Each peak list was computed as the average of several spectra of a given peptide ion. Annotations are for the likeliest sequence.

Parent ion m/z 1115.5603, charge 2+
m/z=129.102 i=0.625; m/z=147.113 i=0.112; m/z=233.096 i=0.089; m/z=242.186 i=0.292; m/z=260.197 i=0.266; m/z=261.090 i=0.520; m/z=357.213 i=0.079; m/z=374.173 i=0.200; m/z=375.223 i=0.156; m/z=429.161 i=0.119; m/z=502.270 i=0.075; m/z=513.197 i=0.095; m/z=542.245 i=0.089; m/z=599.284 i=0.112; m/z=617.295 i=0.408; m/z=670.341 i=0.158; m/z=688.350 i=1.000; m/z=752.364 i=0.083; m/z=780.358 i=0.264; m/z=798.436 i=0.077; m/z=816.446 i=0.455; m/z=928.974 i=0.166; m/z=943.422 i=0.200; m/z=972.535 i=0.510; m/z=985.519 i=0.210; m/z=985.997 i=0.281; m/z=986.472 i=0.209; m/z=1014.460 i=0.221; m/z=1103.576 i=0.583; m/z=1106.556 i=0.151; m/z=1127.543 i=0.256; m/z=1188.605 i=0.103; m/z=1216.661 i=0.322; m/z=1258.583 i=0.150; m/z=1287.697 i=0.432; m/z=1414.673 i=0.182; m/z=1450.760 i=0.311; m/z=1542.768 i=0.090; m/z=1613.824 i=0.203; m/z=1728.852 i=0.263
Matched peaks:
y1 +K	147.113
y2 +L	260.197
y3 +D	375.223
y6 +PTD	688.350
y7 +K	816.446
y9 +GV	972.535
y10 +M	1103.576
y11 +I	1216.661
y12 +A	1287.697
y13 +Y	1450.760
y14 +Y	1613.824
y15 +D	1728.852
y16^2 +K	928.974
y17^2 +L	985.519
b2 +ME	261.090
b3 +L	374.173
b4 +K	502.270
b5 +D	617.295
b6 +Y	780.358
b7 +Y	943.422
b8 +A	1014.460
b9 +I	1127.543
b10 +M	1258.583
b12 +GV	1414.673
b13 +K	1542.768
y1-H2O	129.102
y2-H2O	242.186
y3-H2O	357.213
y6-H2O	670.341
y7-H2O	798.436
b5-H2O	599.284
a2	233.096
a6	752.364
a8	986.472
parent-H2O^2	1106.556
PTDD internal	429.161
DYYA internal	513.197
PTDDL internal	542.245
Best candidate: MELKDYYAIMGVKPTDDLK [0.99]
Mods: none | Calculated monoisotopic mass: 2229.1061 Da | Matched intensity: 96% | Protein's organism: Escherichia coli | Order not shown by the fragments: M1-E2, G11-V12, P14-D16

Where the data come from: Biological source: Escherichia coli. Fragmentation was done with HCD.